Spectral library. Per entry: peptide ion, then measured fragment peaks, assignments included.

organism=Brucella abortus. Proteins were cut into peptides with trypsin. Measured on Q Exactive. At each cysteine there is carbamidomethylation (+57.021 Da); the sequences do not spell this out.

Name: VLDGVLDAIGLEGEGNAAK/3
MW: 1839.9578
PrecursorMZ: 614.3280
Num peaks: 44
130.087 6 y1-NH3
143.118 35
147.101 7
171.113 20
175.014 6
183.151 7
185.165 31 a2
187.072 7
218.152 8 y2
239.096 7
241.094 11
272.125 9 internal DGV
286.141 44 y6-H2O++
301.060 8
306.046 6
355.071 6
356.071 17
357.070 69
358.068 35
359.066 54
385.207 22 b4
387.272 7
423.249 7
460.250 21 y5
484.277 6 b5
508.255 8
536.295 31
571.274 6 y6-H2O
583.355 11
584.336 33
584.830 29
592.333 10
605.337 18
646.318 65 y7
670.339 7 y14-H2O++
694.395 6
712.383 10 b7
775.361 47 y8
783.427 11 b8
784.419 10
845.489 100
945.470 51 y10
946.456 12
1059.579 23
Estimated confidence: 99%

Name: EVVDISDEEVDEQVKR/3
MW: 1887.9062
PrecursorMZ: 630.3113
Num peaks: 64
138.092 2
156.103 6
169.097 3
175.113 23
183.113 26
187.108 6 internal VD-CO
201.124 100 a2
203.067 9 internal SD
211.157 17
215.103 25 internal VD
229.119 29 b2
245.079 9 internal DE
259.094 6 internal EE
282.181 5
303.215 9 y2
310.177 11 b3-H2O
316.152 3 internal DIS
332.110 8 internal SDE
358.161 2 internal EEV
374.121 7 internal DEE
379.200 6 y6-NH3++
397.208 3
402.284 9 y3
425.205 12 b4-H2O
437.244 3 y7++
443.218 2 b4
461.152 11 internal SDEE
474.269 2
492.758 3 y8-H2O++
501.768 3 y8++
530.325 12
531.339 3
551.775 6
557.283 7 y9-H2O++
560.222 6
566.288 10 y9++
572.289 3
577.790 3
599.299 2
599.807 3
603.308 3
607.811 17
620.818 3
621.312 3
623.801 12 y10++
658.311 3 y11-H2O++
659.387 24 y5
667.318 46 y11++
675.253 2
689.261 2
718.339 13
723.861 24 y12++
772.367 2 y13-H2O++
774.413 42 y6
781.372 25 y13++
830.907 13 y14++
873.482 32 y7
1002.524 28 y8
1075.486 12
1113.563 2 y9-H2O
1131.572 13 y9
1246.597 13 y10
1247.580 7
1333.626 25 y11
Estimated confidence: 99%

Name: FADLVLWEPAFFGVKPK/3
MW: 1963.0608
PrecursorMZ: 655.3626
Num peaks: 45
120.081 100 immonium F
129.103 11 y1-H2O
136.062 10
141.103 7 internal PA-CO
143.118 10
147.103 6
159.093 25 immonium W
169.098 6 internal PA
171.114 6
191.119 31 a2
201.125 8 internal DL-CO
211.549 23
219.113 11 b2
229.119 11 internal DL
242.151 10
244.166 17 y2
272.177 6
300.168 8
313.188 6
316.130 6 b3-H2O
328.186 20 internal DLV
334.140 40 b3
372.261 7 y3
419.228 8
455.257 6
487.297 6
495.793 10 y9++
528.353 19 y5
551.316 6 y10-H2O++
600.387 7
619.329 8 internal PAFFGV
671.420 22
675.427 6 y6
742.462 37
822.492 19 y7
855.539 22
893.529 6 y8
926.582 25
990.584 66 y9
997.618 17
1068.649 7
1119.619 7 y10
1120.617 9 y10 iso1
1305.689 9 y11
1306.695 10 y11 iso1
Estimated confidence: 99%